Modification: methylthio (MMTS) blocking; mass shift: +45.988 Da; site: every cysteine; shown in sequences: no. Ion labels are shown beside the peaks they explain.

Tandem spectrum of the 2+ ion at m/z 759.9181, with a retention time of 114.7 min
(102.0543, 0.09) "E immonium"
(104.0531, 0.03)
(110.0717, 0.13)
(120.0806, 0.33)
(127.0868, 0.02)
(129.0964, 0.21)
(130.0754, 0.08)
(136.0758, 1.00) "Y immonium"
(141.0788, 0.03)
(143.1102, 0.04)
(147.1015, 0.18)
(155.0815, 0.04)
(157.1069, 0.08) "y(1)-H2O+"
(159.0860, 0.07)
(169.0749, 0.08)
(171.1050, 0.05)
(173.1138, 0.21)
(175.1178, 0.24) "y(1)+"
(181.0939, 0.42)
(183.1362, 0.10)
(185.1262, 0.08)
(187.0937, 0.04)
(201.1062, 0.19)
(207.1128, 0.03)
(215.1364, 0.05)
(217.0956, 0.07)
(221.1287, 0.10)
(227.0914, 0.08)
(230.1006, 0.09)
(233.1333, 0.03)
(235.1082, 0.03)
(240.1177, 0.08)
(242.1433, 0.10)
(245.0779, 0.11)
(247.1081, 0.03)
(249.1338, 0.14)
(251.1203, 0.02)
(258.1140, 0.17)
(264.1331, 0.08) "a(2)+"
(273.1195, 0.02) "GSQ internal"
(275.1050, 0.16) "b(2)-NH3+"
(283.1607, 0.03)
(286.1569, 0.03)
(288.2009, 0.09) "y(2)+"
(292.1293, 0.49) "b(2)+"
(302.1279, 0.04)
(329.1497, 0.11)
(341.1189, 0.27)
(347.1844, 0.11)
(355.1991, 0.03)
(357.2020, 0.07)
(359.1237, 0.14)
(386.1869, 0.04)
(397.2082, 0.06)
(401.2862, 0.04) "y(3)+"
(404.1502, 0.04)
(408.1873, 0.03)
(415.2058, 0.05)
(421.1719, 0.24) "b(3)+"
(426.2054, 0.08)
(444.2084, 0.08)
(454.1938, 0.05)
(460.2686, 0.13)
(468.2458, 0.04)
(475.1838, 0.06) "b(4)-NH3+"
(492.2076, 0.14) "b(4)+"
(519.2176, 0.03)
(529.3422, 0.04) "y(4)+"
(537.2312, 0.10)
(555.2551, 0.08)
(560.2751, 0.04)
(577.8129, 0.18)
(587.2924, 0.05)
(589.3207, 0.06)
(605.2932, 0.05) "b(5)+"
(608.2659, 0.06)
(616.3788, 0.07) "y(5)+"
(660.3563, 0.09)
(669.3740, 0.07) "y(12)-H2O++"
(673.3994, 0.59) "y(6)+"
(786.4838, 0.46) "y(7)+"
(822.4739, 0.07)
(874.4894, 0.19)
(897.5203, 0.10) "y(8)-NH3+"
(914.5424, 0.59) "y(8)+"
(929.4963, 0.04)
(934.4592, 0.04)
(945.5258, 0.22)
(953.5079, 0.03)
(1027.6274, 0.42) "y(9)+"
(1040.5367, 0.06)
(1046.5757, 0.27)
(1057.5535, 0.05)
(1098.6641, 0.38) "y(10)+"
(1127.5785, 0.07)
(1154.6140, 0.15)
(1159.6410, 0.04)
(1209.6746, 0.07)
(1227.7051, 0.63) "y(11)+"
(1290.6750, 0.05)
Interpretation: YQEALQLGSQLLR
Match probability: 0.99
PTMs: none | Theoretical neutral mass: 1517.8202 Da | Error: +1.0 ppm | Bond coverage: 11 of 12 | From protein: Proteasome 26S subunit, non-ATPase 11 (PSMD11, A0A8V0ZZV1) | Protein positions: 143-155 | Observed mass: 1517.822 Da
Probably mixed in: EGGDLTALTAELAEK/2 at m/z 759.39, with 589.3207 y(5)+, 660.3563 y(6)+, 874.4894 y(8)+, 945.5258 y(9)+, 1046.5757 y(10)+

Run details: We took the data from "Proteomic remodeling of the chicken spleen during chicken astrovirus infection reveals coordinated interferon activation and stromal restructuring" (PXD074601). Sampled organism(s): Gallus gallus. Conditions of this sample: strain: specific-pathogen-free White Leghorn; material: spleen; time: 4 days post-infection. For digestion, trypsin was used. Spectra were acquired on Q Exactive.